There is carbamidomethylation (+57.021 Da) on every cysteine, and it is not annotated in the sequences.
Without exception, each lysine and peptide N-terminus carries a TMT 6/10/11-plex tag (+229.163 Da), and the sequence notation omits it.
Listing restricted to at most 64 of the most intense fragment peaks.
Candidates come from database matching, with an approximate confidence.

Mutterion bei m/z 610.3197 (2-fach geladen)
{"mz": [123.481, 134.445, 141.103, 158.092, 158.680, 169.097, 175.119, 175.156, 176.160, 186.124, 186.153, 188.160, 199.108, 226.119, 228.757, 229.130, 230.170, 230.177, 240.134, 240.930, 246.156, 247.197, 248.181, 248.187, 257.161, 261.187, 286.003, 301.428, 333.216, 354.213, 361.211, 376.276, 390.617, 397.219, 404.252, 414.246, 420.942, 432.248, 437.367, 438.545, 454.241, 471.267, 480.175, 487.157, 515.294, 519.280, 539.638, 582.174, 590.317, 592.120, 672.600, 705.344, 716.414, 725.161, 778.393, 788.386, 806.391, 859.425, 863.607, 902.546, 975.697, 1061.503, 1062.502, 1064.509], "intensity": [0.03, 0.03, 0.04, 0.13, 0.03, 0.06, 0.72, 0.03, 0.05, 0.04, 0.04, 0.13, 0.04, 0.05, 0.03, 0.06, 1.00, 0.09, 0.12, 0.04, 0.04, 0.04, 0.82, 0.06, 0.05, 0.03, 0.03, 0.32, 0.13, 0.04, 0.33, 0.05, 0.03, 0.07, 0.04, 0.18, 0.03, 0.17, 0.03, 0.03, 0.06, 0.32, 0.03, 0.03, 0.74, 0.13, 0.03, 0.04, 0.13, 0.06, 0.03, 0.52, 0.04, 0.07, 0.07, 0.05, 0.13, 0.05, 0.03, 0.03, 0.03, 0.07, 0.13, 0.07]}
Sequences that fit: {"MASADTPAAR": 0.99}
Calculated monoisotopic mass: 1218.6230 Da
Precursor error: +1.5 ppm
Matched intensity: 60%
Bonds covered: 8 of 9
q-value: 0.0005
Protein's organism: Mus musculus
Neutral mass: 1218.625 Da
Residues the ladder does not order: P7-A8
Peak labels: y1 = 175.119, y2 = 246.156, y4 = 414.246, y5 = 515.294, y8 = 788.386, y9 = 859.425, b1 = 361.211, b2 = 432.248, b3 = 519.280, b4 = 590.317, b5 = 705.344, b6 = 806.391, y1-NH3 = 158.092, y2-NH3 = 229.130, y4-NH3 = 397.219, a1 = 333.216, a2 = 404.252, a6 = 778.393, int. PA-CO = 141.103, int. PA = 169.097, int. TP = 199.108, int. PAA = 240.134, cleaved tag = 230.170

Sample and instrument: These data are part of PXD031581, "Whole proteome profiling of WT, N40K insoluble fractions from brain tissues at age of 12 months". This sample is of Mus musculus origin. Sample conditions: run type: fraction series; material: hippocampus; time: 12 months of age; extract: RIPA-insoluble fraction (8 M urea, 2% SDS); tmt mix: wild type and N40K transgenic; fraction: 32. Digested with trypsin. Spectra were acquired by HCD fragmentation; the instrument was Q Exactive HF.